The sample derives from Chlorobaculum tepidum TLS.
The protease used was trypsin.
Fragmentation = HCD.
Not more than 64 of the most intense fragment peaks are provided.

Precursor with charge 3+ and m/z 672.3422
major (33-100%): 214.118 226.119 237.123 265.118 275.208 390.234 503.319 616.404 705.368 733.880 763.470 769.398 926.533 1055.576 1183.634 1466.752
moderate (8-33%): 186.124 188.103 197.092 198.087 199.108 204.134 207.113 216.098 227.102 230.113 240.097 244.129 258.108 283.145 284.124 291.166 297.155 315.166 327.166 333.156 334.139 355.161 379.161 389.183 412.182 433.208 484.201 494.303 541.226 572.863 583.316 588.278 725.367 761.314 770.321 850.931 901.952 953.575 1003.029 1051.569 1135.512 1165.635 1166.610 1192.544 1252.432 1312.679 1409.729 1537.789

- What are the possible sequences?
  VNTYAGPEQEYFLIDKK (99%)

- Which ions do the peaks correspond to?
  275.208 y_2
390.234 y_3
503.319 y_4
616.404 y_5
763.470 y_6
926.533 y_7
1055.576 y_8
1183.634 y_9
1312.679 y_10
1409.729 y_11
705.368 y_11++
1466.752 y_12
733.880 y_12++
1537.789 y_13
769.398 y_13++
850.931 y_14++
214.118 b_2
315.166 b_3
1165.635 y_9-H2O
1166.610 y_9-NH3
583.316 y_9-H2O++
725.367 y_12-NH3++
197.092 b_2-NH3
297.155 b_3-H2O
588.278 b_6-H2O
186.124 a_2
188.103 NT-CO internal
198.087 NT-H2O internal
199.108 PE-CO internal
216.098 NT internal
226.119 AGP internal
227.102 PE internal
230.113 EQ-CO internal
237.123 TY-CO internal
240.097 EQ-H2O internal
244.129 DK internal
258.108 EQ internal
265.118 TY internal
284.124 GPE internal
355.161 PEQ internal
379.161 NTY internal
389.183 YAGP internal
412.182 GPEQ internal
484.201 PEQE internal

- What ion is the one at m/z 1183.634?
  Peak m/z 1183.634 -> y_9: the last 9 residues (QEYFLIDKK), charge 1+.

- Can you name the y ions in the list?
  y2, y3, y4, y5, y6, y7, y8, y9, y10, y11, y12, y13 and y14.